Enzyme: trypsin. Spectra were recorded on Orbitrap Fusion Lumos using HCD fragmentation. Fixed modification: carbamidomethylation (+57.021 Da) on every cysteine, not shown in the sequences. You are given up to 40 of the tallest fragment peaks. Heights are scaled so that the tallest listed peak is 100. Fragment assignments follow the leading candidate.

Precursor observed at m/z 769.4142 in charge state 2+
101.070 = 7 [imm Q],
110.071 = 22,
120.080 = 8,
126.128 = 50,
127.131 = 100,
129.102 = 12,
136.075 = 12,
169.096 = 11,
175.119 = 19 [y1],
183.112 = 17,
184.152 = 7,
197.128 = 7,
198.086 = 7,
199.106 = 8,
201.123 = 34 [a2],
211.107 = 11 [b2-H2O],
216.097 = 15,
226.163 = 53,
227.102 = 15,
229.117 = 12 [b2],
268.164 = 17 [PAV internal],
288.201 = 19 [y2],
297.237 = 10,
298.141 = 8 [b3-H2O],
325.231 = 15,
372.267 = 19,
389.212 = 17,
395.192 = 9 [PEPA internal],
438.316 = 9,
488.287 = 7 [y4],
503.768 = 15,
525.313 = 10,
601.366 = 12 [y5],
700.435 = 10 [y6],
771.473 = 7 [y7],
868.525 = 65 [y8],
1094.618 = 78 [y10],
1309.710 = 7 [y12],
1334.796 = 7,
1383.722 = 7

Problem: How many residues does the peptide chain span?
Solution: 14 residues long.

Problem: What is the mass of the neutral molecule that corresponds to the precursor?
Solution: 1536.814 Da, calculated as (m/z − 1.00728) × 2.

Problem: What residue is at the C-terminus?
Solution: Arginine, symbol R.

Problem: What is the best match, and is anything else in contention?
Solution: EVSQPEPAVLAELR
How sure: 99%
Alternative assignments: none found

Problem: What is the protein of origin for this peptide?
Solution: Class I SAM-dependent methyltransferase (KCV87_04015, A0A1U9Y7T1), residues 17 to 30.

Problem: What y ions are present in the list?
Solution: y1, y2, y4, y5, y6, y7, y8, y10 and y12.

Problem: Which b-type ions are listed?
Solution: b2.